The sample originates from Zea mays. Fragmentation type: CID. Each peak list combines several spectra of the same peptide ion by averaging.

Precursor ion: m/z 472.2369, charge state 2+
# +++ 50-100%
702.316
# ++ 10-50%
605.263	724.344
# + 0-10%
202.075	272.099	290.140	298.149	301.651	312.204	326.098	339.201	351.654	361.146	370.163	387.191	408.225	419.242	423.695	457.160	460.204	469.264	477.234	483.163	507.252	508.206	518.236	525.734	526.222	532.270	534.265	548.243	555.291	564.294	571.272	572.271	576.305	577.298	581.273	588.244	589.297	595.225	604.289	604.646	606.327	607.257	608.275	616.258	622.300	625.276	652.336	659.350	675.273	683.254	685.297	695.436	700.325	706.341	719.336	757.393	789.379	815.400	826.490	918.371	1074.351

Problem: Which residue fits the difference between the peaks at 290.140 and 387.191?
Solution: The gap equals 97.051 and corresponds to proline (P), which has a residue mass of 97.053.

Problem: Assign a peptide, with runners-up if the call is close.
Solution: GAIPSMPDR
Match confidence: 99%

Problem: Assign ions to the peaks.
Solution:
mz,ion
290.140,y2
339.201,b4
351.654,y6 2+
370.163,y3-NH3
387.191,y3
408.225,b5-H2O
518.236,y4
588.244,y5-NH3
605.263,y5
685.297,y6-NH3
702.316,y6
815.400,y7

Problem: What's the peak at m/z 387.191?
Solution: Ion y3 is the peak at m/z 387.191: the last 3 residues (PDR), charge 1+.